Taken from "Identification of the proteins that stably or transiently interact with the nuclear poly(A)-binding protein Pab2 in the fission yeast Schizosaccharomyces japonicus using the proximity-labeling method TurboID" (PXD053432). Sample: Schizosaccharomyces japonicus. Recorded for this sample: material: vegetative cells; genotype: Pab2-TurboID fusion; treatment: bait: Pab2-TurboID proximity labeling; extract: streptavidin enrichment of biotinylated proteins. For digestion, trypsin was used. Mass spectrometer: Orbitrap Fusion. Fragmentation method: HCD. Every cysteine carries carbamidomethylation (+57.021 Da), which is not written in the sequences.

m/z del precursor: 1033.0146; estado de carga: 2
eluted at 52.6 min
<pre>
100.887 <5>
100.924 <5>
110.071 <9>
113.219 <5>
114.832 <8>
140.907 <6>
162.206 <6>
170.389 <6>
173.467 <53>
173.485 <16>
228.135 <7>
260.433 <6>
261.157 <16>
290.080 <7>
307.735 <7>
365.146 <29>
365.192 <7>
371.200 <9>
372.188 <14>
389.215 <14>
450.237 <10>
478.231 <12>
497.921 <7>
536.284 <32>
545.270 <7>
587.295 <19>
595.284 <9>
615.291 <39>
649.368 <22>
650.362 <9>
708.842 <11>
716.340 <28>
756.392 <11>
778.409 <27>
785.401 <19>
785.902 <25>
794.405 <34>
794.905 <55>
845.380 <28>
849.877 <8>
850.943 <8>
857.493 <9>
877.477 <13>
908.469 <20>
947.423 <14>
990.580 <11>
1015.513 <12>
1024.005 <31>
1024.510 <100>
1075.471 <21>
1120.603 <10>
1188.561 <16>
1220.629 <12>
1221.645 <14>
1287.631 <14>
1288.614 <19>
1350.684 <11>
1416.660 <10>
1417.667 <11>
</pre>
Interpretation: SYNIHTETELVELFQNK
Chance of being right: 99%
Other candidates: none found
Modifications: none
Chemical formula: C92H141N23O31
Matched intensity: 69%
Bonds covered: 12 of 16
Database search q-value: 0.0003
From protein: Pyruvate decarboxylase (SJAG_02734, B6K115)
Species: Schizosaccharomyces japonicus
Order taken from the database: S1-N3, T8-E9, N16-K17
Explained peaks: 110.07 imm. H; 228.14 internal-NI; 261.16 y2; 365.15 b3; 365.19 internal-NIH; 372.19 y3-17; 389.22 y3; 450.24 a4; 478.23 b4; 536.28 y4; 587.30 a5; 615.29 b5; 649.37 y5; 708.84 b12^2; 716.34 b6; 778.41 y6; 785.40 y13-18^2; 785.90 y13-17^2; 794.41 y13^2; 794.91 y13^2 13C; 845.38 b7; 850.94 y14^2; 877.48 y7; 990.58 y8; 1024.01 p-18^2; 1024.51 p-17^2; 1075.47 b9; 1188.56 b10; 1287.63 b11; 1416.66 b12; 1417.67 b12 13C